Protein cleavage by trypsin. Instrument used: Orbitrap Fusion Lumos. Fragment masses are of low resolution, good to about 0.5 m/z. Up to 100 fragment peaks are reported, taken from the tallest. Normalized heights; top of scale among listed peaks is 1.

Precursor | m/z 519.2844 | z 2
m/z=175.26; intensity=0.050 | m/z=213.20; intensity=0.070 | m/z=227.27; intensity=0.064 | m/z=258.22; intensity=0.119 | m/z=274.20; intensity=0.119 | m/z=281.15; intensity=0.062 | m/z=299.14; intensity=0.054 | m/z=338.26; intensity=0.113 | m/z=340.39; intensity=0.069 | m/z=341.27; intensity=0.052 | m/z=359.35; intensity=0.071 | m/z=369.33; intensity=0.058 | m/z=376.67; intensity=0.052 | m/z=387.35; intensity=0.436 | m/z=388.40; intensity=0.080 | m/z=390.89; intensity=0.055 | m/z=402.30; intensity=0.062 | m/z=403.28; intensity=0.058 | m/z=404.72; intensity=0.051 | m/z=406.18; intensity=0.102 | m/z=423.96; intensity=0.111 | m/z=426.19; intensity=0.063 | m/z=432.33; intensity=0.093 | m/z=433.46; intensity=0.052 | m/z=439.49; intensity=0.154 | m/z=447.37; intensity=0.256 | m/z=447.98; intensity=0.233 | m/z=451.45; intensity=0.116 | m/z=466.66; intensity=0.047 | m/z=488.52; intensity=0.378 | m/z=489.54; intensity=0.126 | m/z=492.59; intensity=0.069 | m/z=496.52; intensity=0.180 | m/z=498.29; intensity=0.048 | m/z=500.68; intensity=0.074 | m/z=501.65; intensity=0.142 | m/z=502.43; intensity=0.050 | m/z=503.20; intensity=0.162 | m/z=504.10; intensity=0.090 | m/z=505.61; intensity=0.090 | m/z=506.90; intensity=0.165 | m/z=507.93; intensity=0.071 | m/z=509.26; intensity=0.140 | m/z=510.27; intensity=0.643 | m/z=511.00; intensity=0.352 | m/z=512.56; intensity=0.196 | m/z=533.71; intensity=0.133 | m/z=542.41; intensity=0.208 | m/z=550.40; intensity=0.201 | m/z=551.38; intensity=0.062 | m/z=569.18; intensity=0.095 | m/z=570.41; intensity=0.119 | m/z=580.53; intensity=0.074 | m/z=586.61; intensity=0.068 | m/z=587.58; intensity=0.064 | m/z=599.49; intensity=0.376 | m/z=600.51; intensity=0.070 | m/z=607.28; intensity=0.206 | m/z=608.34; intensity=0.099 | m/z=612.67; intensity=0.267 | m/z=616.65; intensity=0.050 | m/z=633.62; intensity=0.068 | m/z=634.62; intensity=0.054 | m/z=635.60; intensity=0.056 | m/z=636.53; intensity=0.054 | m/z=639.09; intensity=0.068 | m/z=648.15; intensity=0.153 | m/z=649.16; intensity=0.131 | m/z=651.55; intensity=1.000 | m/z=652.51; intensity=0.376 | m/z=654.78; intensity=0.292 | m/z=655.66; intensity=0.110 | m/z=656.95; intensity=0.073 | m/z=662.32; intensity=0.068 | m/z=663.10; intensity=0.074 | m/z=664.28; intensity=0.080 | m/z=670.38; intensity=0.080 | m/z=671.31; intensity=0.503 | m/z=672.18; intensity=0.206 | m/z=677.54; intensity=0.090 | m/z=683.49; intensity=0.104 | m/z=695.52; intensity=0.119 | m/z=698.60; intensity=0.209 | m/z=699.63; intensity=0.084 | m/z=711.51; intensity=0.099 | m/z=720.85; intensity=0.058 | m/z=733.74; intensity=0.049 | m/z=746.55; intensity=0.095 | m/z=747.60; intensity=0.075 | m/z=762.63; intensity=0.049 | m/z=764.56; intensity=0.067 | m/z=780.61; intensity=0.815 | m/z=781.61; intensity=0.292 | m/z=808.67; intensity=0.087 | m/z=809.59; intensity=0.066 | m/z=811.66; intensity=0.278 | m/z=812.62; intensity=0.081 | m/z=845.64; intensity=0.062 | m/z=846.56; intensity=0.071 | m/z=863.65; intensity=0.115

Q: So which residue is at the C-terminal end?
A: R, that is, arginine.

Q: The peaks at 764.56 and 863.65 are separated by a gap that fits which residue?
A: Peak-to-peak difference 99.09; matches valine (V), residue mass 99.07.

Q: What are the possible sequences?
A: SGLEYTIVR
Est. probability: 99%

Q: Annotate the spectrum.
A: 651.55 y5, 780.61 y6, 510.27 parent-18^2+, 387.35 b4 or y3, 488.52 y4, 652.51 y5 isotope, 781.61 y6 isotope, 447.37 y7^2+, 550.40 b5, 489.54 y4 isotope, 258.22 b3, 274.20 y2, 863.65 b8, 746.55 b7-18, 359.35 a4, 764.56 b7, 845.64 b8-18, 551.38 b5 isotope, 175.26 y1, 762.63 y6-18

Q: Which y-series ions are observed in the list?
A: y1, y2, y4, y5, y6 and y7.

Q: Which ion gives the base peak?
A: Ion y5 is the peak at m/z 651.55: the last 5 residues (YTIVR), charge 1+.